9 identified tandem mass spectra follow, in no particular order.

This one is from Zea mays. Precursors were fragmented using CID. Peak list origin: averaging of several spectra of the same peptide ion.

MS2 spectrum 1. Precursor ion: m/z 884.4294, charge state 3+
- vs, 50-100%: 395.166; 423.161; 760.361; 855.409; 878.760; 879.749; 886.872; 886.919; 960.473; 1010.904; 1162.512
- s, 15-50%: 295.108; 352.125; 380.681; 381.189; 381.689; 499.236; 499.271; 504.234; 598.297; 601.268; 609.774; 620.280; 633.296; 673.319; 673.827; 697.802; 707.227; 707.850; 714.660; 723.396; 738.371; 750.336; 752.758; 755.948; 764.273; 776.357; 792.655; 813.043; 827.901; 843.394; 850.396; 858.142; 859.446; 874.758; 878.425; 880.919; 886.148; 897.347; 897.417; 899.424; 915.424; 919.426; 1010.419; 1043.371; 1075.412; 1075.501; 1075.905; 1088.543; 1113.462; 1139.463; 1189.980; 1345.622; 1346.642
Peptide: TLLSSSHEGYYPVEQTVHFNNTK, probability 0.90
Order not fixed by the main ion series: T1-L2, S4-E8, G9-Y10, Y11-E14, H18-K23
Annotated peaks: 380.681 is y6^2 | 381.189 is y6^2 M+1 | 760.361 is y6 | 813.043 is y21^3 | 855.409 is b8 | 859.446 is y7 | 878.425 is parent-18^3 | 878.760 is parent-17^3 | 960.473 is y8 | 1075.501 is b10 | 1088.543 is y9 | 1162.512 is y20^2

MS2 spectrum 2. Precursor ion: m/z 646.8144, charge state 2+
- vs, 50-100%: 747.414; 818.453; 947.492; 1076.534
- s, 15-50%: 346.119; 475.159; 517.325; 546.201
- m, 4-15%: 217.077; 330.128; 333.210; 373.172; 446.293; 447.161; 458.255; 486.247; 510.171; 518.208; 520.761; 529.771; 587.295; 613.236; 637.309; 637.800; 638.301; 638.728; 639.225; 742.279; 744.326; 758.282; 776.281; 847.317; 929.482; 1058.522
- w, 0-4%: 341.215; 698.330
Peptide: SEEEATEALVSK, probability 0.99
Order not fixed by the main ion series: S1-E2, T6-E7, V10-K12
Annotated peaks: 217.077 is b2 | 330.128 is int. EEA | 333.210 is y3 | 346.119 is b3 | 373.172 is int. ATEA | 446.293 is y4 | 447.161 is a4 | 475.159 is b4 | 517.325 is y5 | 518.208 is a5 | 529.771 is y10-18^2 | 546.201 is b5 | 637.800 is parent-18^2 | 638.301 is parent-17^2 | 747.414 is y7 | 758.282 is b7-18 | 776.281 is b7 | 818.453 is y8 | 847.317 is b8 | 929.482 is y9-18 | 947.492 is y9 | 1058.522 is y10-18 | 1076.534 is y10

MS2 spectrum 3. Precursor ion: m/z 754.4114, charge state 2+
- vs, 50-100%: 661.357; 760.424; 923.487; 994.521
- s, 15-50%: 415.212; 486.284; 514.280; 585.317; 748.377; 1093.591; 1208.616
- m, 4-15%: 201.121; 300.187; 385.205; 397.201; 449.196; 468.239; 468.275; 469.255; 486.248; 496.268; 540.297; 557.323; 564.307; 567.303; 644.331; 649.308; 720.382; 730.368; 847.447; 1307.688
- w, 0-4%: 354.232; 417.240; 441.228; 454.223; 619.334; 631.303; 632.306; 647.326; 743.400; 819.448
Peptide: SLVDVAYVPFIER, probability 0.99
Order not fixed by the main ion series: S1-L2, I11-R13
Annotated peaks: 201.121 is b2 | 300.187 is b3 | 385.205 is int. VDVA | 397.201 is b4-18 | 415.212 is b4 | 417.240 is y3 | 449.196 is int. DVAY | 486.284 is a5 | 496.268 is b5-18 | 514.280 is b5 | 557.323 is a6 | 564.307 is y4 | 567.303 is b6-18 | 585.317 is b6 | 644.331 is y5-17 | 661.357 is y5 | 720.382 is a7 | 730.368 is b7-18 | 743.400 is y6-17 | 748.377 is b7 | 760.424 is y6 | 819.448 is a8 | 847.447 is b8 | 923.487 is y7 | 994.521 is y8 | 1093.591 is y9 | 1208.616 is y10 | 1307.688 is y11

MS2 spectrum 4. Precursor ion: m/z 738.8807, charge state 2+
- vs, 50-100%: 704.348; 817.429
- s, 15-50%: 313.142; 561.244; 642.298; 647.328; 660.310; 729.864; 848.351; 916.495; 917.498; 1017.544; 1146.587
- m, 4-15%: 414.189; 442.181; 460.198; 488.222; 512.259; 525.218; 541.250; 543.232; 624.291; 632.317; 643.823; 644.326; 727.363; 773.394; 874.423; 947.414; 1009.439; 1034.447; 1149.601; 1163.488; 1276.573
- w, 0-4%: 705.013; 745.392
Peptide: TASAETVLGTAADAAK, probability 0.90
Order not fixed by the main ion series: T1-A4, T10-K16
Annotated peaks: 460.198 is b5 | 543.232 is b6-18 | 561.244 is b6 | 632.317 is a7 | 642.298 is b7-18 | 643.823 is y14-18^2 | 644.326 is y14-18^2 M+1 | 647.328 is y7 | 660.310 is b7 | 704.348 is y8 | 729.864 is parent-18^2 | 745.392 is a8 | 773.394 is b8 | 817.429 is y9 | 916.495 is y10 | 917.498 is y10 M+1 | 1017.544 is y11 | 1146.587 is y12

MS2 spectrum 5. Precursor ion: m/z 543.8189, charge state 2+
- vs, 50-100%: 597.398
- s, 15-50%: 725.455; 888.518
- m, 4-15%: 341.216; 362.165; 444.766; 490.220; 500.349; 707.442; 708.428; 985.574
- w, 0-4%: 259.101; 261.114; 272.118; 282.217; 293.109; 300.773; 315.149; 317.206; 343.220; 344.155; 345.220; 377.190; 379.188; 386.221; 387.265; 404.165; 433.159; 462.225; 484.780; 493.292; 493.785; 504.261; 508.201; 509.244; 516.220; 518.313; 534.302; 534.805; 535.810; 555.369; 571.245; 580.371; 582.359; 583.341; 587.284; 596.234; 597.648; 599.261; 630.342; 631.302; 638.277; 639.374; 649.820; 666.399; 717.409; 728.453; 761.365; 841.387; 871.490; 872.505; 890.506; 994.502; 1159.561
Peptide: TPYQPLVLR, probability 0.99
Order not fixed by the main ion series: V7-R9
Annotated peaks: 344.155 is b3-18 | 362.165 is b3 | 387.265 is y3 | 444.766 is y7^2 | 462.225 is a4 | 484.780 is y8-17^2 | 490.220 is b4 | 493.292 is y8^2 | 493.785 is y8^2 M+1 | 500.349 is y4 | 534.805 is parent-18^2 | 580.371 is y5-17 | 587.284 is b5 | 597.398 is y5 | 708.428 is y6-17 | 725.455 is y6 | 871.490 is y7-17 | 888.518 is y7 | 985.574 is y8

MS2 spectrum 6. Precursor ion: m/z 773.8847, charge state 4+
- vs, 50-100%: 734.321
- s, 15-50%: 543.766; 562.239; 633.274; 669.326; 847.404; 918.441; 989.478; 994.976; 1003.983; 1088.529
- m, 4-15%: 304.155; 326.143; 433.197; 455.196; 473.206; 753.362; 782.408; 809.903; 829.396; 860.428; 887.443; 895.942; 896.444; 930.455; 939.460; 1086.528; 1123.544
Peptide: THSFPVLSDSSPLHLTASEPAALTAEEER, probability 0.99
Order not fixed by the main ion series: T1-S3, P5-V6, S8-H14, E28-R29
Annotated peaks: 304.155 is y2 | 326.143 is b3 | 433.197 is y3 | 455.196 is b4-18 | 473.206 is b4 | 543.766 is y10^2 | 562.239 is y4 | 633.274 is y5 | 669.326 is b6 | 734.321 is y6 | 753.362 is b14^2 | 782.408 is b7 | 809.903 is b15^2 | 829.396 is y7-18 | 847.404 is y7 | 860.428 is b16^2 | 895.942 is b17^2 | 896.444 is b17^2 M+1 | 918.441 is y8 | 930.455 is b27^3 | 939.460 is b18^2 | 989.478 is y9 | 994.976 is b19-18^2 | 1003.983 is b19^2 | 1086.528 is y10 | 1123.544 is b22^2

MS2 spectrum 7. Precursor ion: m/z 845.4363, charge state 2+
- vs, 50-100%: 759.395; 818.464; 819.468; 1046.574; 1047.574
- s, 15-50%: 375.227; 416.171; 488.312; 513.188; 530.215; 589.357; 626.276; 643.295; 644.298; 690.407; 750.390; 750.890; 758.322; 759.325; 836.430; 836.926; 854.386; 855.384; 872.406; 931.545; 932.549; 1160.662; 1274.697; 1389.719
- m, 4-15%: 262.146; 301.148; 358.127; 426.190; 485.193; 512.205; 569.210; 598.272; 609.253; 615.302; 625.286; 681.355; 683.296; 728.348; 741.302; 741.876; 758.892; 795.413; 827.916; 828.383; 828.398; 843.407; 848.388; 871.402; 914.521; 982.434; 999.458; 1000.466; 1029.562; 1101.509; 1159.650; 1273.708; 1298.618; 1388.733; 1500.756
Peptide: TAQDNIDLQ[+0.9840]TTILSR, probability 0.98
Order not fixed by the main ion series: T1-A2, S14-R15
Annotated peaks: 262.146 is y2 | 301.148 is b3 | 358.127 is int. QDN | 375.227 is y3 | 416.171 is b4 | 488.312 is y4 | 512.205 is b5-18 | 513.188 is b5-17 | 530.215 is b5 | 589.357 is y5 | 615.302 is a6 | 625.286 is b6-18 | 626.276 is b6-17 | 643.295 is b6 | 690.407 is y6 | 741.302 is b7-17 | 750.390 is y13-18^2 | 750.890 is y13-17^2 | 758.322 is b7 | 759.395 is y13^2 | 819.468 is y7 | 836.430 is parent-18^2 | 836.926 is parent-17^2 | 843.407 is a8 | 854.386 is b8-17 | 855.384 is b8-17 M+1 | 871.402 is b8 | 914.521 is y8-18 | 932.549 is y8 | 982.434 is b9-18 | 1000.466 is b9 | 1029.562 is y9-18 | 1047.574 is y9 | 1101.509 is b10 | 1160.662 is y10 | 1274.697 is y11 | 1298.618 is b12-17 | 1389.719 is y12 | 1500.756 is y13-17

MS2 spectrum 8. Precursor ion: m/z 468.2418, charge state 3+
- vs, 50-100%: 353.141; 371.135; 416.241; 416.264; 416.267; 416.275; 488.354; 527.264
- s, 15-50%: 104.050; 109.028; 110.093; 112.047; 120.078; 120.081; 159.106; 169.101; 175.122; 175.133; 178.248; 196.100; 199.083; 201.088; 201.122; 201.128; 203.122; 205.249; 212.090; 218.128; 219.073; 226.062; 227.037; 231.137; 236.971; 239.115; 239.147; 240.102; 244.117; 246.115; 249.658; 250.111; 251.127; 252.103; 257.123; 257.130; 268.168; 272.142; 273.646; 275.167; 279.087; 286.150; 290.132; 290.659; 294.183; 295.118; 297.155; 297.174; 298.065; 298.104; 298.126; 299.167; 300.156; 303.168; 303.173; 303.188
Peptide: SVQQMVNEALQR, probability 0.90
Order not fixed by the main ion series: S1-A9
Annotated peaks: 169.101 is b2-18 | 175.122 is y1 | 286.150 is y2-17 | 297.155 is b3-18 | 300.156 is y5-17^2 | 303.173 is y2 | 416.264 is y3

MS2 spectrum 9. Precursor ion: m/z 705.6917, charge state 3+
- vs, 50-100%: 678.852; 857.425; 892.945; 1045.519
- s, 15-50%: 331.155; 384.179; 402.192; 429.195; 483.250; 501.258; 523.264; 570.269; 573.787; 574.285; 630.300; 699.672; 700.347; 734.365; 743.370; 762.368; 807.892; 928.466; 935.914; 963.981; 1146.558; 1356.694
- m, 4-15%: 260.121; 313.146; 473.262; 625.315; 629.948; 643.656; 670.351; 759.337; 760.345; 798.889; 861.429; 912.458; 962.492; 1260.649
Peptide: STAAAVEEPITPSVHVN[+0.9840]YTK, probability 0.99
Order not fixed by the main ion series: S1-T2, P9-I10, P12-S13, V16-K20
Annotated peaks: 260.121 is b3 | 313.146 is b4-18 | 331.155 is b4 | 384.179 is b5-18 | 402.192 is b5 | 429.195 is int. AVEE | 473.262 is a6 | 483.250 is b6-18 | 501.258 is b6 | 523.264 is y9^2 | 573.787 is y10^2 | 625.315 is y5 | 630.300 is b7 | 678.852 is y12^2 | 699.672 is parent-18^3 | 734.365 is y13-18^2 | 743.370 is y13^2 | 759.337 is b8 | 762.368 is y6 | 798.889 is y14-18^2 | 807.892 is y14^2 | 857.425 is y15^2 | 861.429 is y7 | 892.945 is y16^2 | 928.466 is y17^2 | 963.981 is y18^2 | 1045.519 is y9 | 1146.558 is y10 | 1356.694 is y12